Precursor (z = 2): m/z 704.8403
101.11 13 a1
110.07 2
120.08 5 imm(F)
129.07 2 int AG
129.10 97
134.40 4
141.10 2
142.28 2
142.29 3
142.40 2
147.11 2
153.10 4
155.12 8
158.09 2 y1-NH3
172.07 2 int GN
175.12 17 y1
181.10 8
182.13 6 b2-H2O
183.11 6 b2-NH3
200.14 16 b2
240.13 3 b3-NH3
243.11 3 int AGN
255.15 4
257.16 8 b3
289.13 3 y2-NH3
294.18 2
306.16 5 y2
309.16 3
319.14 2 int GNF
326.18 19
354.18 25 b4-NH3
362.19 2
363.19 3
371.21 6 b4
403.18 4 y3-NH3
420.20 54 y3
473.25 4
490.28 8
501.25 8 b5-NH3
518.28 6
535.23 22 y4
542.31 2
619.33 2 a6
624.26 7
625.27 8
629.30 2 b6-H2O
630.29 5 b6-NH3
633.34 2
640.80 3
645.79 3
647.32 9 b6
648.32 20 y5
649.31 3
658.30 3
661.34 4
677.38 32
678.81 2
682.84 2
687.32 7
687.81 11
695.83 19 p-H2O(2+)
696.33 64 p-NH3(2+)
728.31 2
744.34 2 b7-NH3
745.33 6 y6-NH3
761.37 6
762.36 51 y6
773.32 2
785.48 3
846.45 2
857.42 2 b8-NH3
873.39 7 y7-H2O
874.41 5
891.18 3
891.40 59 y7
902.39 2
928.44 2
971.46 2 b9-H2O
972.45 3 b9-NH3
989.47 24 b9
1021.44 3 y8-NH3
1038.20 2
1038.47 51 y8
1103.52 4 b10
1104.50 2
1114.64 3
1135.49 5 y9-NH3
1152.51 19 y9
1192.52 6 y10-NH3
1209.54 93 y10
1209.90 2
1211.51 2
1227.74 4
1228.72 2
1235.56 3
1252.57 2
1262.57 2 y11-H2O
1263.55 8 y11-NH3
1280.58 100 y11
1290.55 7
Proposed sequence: KAGNFENLDNMR
Confidence: 99%
Close rivals: none close
Theoretical neutral mass: 1407.6565 Da | Bond coverage: 11 of 11 | Protein match: Trigger factor (tig, A0A4P6HLQ3) | Residues: 257-268 | Residues whose order the peaks leave open: none

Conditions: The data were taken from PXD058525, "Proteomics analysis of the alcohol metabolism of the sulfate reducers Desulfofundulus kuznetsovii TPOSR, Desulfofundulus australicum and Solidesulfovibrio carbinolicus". Experimental condition: material: cells; genotype: wild type; treatment: electron donor: methanol; dose: 20 mM; medium: sulfate basal medium with cobalt and vitamin B12; time: mid-exponential phase. Cleaved with trypsin. Spectra were acquired by HCD fragmentation; the instrument was Orbitrap Exploris 480.